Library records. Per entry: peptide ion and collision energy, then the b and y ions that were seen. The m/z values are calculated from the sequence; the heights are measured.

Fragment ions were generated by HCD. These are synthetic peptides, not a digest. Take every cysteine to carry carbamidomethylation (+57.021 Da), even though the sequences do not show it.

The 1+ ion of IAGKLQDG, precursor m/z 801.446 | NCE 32
185.128 (2457) (b2)
242.150 (3154) (b3)
370.245 (8134) (b4)
483.329 (9999) (b5)
611.388 (3115) (b6)
617.325 (3396) (y6)
688.362 (5190) (y7)
726.414 (3274) (b7)

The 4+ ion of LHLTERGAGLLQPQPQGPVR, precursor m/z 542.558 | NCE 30
175.119 (518) (y1)
186.124 (88) (y3(2+))
251.150 (2024) (b2)
274.187 (90) (y2)
327.190 (1743) (y6(2+))
364.234 (522) (b3)
371.240 (189) (y3)
387.896 (176) (b11(3+))
428.262 (995) (y4)
430.582 (101) (b12(3+))
439.746 (812) (y8(2+))
468.257 (1054) (b9(2+))
524.799 (5009) (b10(2+))
525.302 (2842) (y15(3+))
556.320 (532) (y5)
581.341 (3618) (b11(2+))
594.325 (340) (b5)
599.664 (141) (b17(3+))
645.370 (4389) (y12(2+))
653.373 (9999) (y6)
685.380 (250) (y19(3+))
693.896 (203) (b13(2+))
781.432 (264) (y7)
878.484 (978) (y8)
1048.590 (469) (b10)
1161.674 (583) (b11)

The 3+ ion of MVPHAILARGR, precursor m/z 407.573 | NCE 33
175.119 (2773) (y1)
231.116 (777) (b2)
232.140 (282) (y2)
286.685 (143) (y5(2+))
343.227 (801) (y6(2+))
378.746 (6533) (y7(2+))
447.275 (8183) (y8(2+))
459.279 (380) (y4)
495.801 (9999) (y9(2+))
572.363 (645) (y5)
685.447 (693) (y6)
756.484 (1145) (y7)
893.543 (65) (y8)

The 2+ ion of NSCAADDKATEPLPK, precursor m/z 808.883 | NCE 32
147.113 (654) (y1)
202.082 (784) (b2)
244.166 (9999) (y2)
357.250 (305) (y3)
362.113 (1489) (b3)
433.150 (637) (b4)
454.302 (2719) (y4)
504.187 (326) (b5)
582.235 (219) (b11(2+))
583.345 (317) (y5)
592.812 (242) (y11(2+))
619.214 (238) (b6)
628.330 (446) (y12(2+))
630.762 (153) (b12(2+))
684.393 (577) (y6)
708.345 (1333) (y13(2+))
734.241 (167) (b7)
751.861 (1029) (y14(2+))
755.430 (1155) (y7)
862.336 (276) (b8)
883.525 (892) (y8)
933.373 (513) (b9)
998.552 (907) (y9)
1034.421 (396) (b10)
1113.579 (1620) (y10)
1163.463 (1509) (b11)
1184.616 (1766) (y11)
1255.653 (1459) (y12)
1260.516 (148) (b12)
1373.600 (1664) (b13)
1415.683 (428) (y13)

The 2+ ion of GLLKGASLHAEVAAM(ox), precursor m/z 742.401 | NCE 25
166.053 (6103) (y1)
171.113 (911) (b2)
237.090 (5639) (y2)
284.197 (1477) (b3)
308.127 (4565) (y3)
407.196 (2146) (y4)
412.292 (368) (b4)
439.266 (619) (b9(2+))
469.313 (472) (b5)
474.785 (1061) (b10(2+))
536.238 (720) (y5)
539.306 (6093) (b11(2+))
540.350 (651) (b6)
588.840 (6913) (b12(2+))
600.806 (1774) (y12(2+))
607.276 (965) (y6)
624.359 (9999) (b13(2+))
627.382 (428) (b7)
657.348 (1001) (y13(2+))
659.878 (8368) (b14(2+))
740.466 (1012) (b8)
744.334 (1581) (y7)
857.419 (479) (y8)
877.525 (1677) (b9)
944.451 (1021) (y9)
948.562 (1096) (b10)
1015.488 (338) (y10)
1072.509 (3076) (y11)
1077.605 (2109) (b11)
1176.674 (3178) (b12)
1200.604 (637) (y12)
1247.711 (2024) (b13)
1318.748 (1171) (b14)

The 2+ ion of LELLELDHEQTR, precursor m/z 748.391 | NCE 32
175.119 (843) (y1)
243.134 (9999) (b2)
276.167 (505) (y2)
356.218 (5288) (b3)
393.180 (219) (y6(2+))
404.225 (1049) (y3)
449.723 (696) (y7(2+))
469.302 (656) (b4)
514.244 (1163) (y8(2+))
533.268 (1310) (y4)
570.786 (2405) (y9(2+))
598.345 (456) (b5)
627.328 (3269) (y10(2+))
670.327 (4868) (y5)
691.849 (1077) (y11(2+))
711.429 (83) (b6)
785.354 (3454) (y6)
826.456 (82) (b7)
898.438 (3906) (y7)
963.515 (151) (b8)
1027.480 (5165) (y8)
1092.557 (148) (b9)
1140.564 (2771) (y9)
1220.616 (79) (b10)
1253.648 (1564) (y10)
1321.663 (43) (b11)
1382.691 (185) (y11)

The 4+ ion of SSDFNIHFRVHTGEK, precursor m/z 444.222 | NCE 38
147.113 (9999) (y1)
175.071 (6186) (b2)
276.155 (1463) (y2)
276.156 (1463) (y7(3+))
333.177 (3689) (y3)
370.865 (665) (y9(3+))
413.730 (651) (y7(2+))
434.225 (5136) (y4)
487.264 (3005) (y8(2+))
552.765 (643) (b9(2+))
555.794 (9169) (y9(2+))
571.283 (2724) (y5)
612.336 (2990) (y10(2+))
669.357 (3667) (y11(2+))
670.352 (3081) (y6)
800.405 (1262) (y13(2+))
826.453 (1371) (y7)
973.521 (3567) (y8)
1110.580 (2452) (y9)

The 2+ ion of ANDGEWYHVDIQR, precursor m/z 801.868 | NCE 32
175.119 (2707) (y1)
186.087 (1295) (b2)
301.114 (925) (b3)
303.178 (1277) (y2)
358.136 (546) (b4)
384.212 (1806) (y6(2+))
416.262 (5790) (y3)
465.743 (783) (y7(2+))
487.178 (1232) (b5)
531.289 (4768) (y4)
558.783 (1033) (y8(2+))
623.304 (259) (y9(2+))
630.357 (4946) (y5)
651.815 (1875) (y10(2+))
673.258 (875) (b6)
709.328 (1182) (y11(2+))
766.350 (645) (y12(2+))
767.416 (9999) (y6)
836.321 (487) (b7)
930.479 (7006) (y7)
973.380 (1102) (b8)
1072.448 (474) (b9)
1116.558 (4155) (y8)
1187.475 (619) (b10)
1245.601 (618) (y9)
1300.559 (136) (b11)
1302.623 (835) (y10)
1417.650 (636) (y11)